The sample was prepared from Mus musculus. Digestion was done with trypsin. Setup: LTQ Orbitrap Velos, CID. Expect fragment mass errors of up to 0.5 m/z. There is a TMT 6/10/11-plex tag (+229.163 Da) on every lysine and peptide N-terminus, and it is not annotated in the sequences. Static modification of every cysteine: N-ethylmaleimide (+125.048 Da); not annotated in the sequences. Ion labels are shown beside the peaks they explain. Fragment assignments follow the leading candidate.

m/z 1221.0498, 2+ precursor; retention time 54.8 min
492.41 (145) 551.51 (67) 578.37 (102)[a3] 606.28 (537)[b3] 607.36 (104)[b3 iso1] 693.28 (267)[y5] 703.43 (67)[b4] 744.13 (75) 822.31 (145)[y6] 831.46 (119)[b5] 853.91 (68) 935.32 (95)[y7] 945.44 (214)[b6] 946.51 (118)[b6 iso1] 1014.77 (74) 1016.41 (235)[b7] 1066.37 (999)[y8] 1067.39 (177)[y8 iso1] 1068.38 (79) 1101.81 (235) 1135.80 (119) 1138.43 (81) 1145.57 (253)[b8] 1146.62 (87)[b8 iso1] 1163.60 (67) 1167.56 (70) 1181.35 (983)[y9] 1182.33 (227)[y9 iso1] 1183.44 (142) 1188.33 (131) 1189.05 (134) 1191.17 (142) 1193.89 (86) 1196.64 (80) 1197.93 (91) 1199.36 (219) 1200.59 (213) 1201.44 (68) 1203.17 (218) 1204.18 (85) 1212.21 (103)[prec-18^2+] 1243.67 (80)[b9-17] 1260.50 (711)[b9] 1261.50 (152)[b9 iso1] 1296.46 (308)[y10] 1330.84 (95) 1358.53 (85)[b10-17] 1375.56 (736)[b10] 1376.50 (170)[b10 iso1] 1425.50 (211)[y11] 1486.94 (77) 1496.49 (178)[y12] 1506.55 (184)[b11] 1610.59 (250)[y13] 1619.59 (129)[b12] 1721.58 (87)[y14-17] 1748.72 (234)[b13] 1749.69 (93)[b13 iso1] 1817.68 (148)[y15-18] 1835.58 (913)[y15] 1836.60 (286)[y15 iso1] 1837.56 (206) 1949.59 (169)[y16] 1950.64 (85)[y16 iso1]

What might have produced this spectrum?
{"VYNPQNAEDDMIEMEEER": "99%"}

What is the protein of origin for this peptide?
Nucleobindin-2 (Nucb2, P81117), residues 277 to 294.

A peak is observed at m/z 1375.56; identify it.
The peak at m/z 1375.56 is the ion b10, which here means the first 10 residues (VYNPQNAEDD), charge 1+.

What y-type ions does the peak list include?
y5, y6, y7, y8, y9, y10, y11, y12, y13, y15 and y16.

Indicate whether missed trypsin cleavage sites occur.
It has none.